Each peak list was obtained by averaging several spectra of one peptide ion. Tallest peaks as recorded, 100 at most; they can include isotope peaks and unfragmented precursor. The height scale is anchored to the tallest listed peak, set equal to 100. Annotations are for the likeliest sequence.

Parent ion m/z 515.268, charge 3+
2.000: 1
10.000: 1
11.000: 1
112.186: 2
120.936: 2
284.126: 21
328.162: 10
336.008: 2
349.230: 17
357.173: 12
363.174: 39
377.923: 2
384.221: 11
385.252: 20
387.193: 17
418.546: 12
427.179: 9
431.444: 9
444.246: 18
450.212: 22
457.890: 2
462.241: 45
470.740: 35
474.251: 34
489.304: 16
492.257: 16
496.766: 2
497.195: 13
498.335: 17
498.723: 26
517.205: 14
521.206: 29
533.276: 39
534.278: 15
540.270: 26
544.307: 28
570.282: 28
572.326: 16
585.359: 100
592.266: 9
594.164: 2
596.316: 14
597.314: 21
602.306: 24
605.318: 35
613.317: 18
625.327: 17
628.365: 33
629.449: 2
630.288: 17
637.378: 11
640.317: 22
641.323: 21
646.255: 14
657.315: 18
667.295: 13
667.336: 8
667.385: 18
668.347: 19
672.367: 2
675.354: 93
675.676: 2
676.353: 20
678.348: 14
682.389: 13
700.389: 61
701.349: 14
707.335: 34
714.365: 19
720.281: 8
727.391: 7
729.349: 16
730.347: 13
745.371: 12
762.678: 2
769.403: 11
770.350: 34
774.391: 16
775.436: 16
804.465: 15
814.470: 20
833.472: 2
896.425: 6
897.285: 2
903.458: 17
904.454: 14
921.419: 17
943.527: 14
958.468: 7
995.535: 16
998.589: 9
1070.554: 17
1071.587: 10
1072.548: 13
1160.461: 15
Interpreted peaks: y3 +MGR = 363.174, y4 +V = 462.241, y5 +A = 533.276, y7 +AA = 675.354, y9 +EV = 903.458, y15 2+ = 701.349, b5 = 384.221, b7 +DA = 570.282, b9 +AE = 770.350, int. IGAD = 357.173, y5 M+1 = 534.278, y7 M+1 = 676.353, y9 M+1 = 904.454
Putative IDs:
* AAIGADAAEVAAAVMGR (confidence 99%)
PTMs: none | Elemental formula: C64H110N20O22S | Intensity explained: 23% | Cleavages seen: 9 of 16

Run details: The specimen is from Zea mays. Dissociation method: CID.